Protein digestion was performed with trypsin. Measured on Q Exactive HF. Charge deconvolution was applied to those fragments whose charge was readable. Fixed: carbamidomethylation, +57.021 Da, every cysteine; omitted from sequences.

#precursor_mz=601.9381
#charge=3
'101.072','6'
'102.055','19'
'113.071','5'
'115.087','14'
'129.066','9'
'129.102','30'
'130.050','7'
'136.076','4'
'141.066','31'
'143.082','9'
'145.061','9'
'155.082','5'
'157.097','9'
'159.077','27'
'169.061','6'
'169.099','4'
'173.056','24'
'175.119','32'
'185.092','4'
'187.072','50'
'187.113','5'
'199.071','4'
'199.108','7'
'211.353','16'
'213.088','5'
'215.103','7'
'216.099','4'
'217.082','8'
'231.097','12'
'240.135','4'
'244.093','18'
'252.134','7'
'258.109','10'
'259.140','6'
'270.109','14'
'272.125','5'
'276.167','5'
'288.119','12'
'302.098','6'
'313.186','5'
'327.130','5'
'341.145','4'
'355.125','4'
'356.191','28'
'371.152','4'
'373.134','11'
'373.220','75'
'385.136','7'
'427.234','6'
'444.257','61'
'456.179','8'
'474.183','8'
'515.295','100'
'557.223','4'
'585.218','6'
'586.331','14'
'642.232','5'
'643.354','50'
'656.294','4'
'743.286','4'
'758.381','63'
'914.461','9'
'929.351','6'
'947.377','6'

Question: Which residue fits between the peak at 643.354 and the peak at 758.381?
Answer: Subtraction gives 115.027, which matches the residue mass of aspartate (D) (115.027).

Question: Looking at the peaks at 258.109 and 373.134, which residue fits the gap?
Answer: That is a gap of 115.025, so it matches aspartate (D) (residue mass 115.027).

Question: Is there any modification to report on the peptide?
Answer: Nope.

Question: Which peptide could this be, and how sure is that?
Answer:
- ADADTEGTEGVDGAAAPTR: 99%

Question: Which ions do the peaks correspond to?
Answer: [(175.119, "y1"), (276.167, "y2"), (373.220, "y3"), (187.113, "y3++"), (444.257, "y4"), (515.295, "y5"), (586.331, "y6"), (643.354, "y7"), (758.381, "y8"), (914.461, "y10"), (187.072, "b2"), (258.109, "b3"), (373.134, "b4"), (474.183, "b5"), (259.140, "y2-NH3"), (356.191, "y3-NH3"), (427.234, "y4-NH3"), (169.061, "b2-H2O"), (355.125, "b4-H2O"), (456.179, "b5-H2O"), (585.218, "b6-H2O"), (642.232, "b7-H2O"), (743.286, "b8-H2O"), (929.351, "b10-H2O"), (159.077, "a2"), (101.072, "internal GA-CO"), (115.087, "internal AA-CO"), (129.066, "internal GA"), (129.102, "internal GV-CO"), (143.082, "internal AA"), (145.061, "internal DG-CO"), (157.097, "internal GV"), (169.099, "internal AP"), (173.056, "internal DG"), (199.071, "internal DT-H2O"), (199.108, "internal PT"), (213.088, "internal TE-H2O"), (215.103, "internal VD"), (217.082, "internal DT"), (231.097, "internal TE"), (240.135, "internal AAP"), (244.093, "internal DGA"), (270.109, "internal ADT-H2O"), (272.125, "internal GVD"), (288.119, "internal ADT"), (302.098, "internal DAD"), (102.055, "immonium E")]

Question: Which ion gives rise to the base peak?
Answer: mz=515.295; ion=y5; description=the last 5 residues (AAPTR), charge 1+

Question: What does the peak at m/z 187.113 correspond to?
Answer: At m/z 187.113: y3++, corresponding to the last 3 residues (PTR), charge 2+.

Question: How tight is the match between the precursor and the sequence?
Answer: The calculated m/z is 601.9379, so the error is +0.3 ppm.